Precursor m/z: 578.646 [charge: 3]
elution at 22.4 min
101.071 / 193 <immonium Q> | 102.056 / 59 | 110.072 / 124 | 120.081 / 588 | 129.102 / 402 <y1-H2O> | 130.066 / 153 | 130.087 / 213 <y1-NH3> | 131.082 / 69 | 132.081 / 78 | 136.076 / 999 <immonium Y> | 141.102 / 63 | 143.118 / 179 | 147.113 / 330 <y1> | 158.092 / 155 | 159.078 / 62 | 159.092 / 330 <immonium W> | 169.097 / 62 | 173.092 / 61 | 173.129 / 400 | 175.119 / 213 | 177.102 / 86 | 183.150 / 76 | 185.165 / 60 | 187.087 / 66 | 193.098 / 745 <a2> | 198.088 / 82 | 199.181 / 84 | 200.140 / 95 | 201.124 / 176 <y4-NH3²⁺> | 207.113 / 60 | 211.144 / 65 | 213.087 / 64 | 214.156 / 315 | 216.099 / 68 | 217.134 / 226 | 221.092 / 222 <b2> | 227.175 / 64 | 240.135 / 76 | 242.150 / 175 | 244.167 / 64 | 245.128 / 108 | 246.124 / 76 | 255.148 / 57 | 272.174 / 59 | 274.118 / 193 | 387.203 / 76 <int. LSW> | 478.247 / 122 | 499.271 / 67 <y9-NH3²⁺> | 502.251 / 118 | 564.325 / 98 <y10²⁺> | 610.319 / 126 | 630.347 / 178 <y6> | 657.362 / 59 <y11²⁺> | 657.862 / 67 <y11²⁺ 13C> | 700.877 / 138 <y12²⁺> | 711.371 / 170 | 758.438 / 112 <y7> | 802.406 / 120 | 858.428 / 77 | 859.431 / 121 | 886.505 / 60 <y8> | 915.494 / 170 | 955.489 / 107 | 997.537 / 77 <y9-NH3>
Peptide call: GYLSWLQQKPDGTIK, 99%
Formula: C80H124N20O23 | Theoretical neutral mass: 1732.9148 Da | Share of listed intensity explained: 45% | Bond coverage: 8 of 14 | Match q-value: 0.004 | Residues the ladder does not order: G1-Y2, L6-Q7, P10-I14

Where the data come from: The protein sample was treated with trypsin for digestion. Mass spectrometer: Q Exactive HF. Fragmentation method: HCD.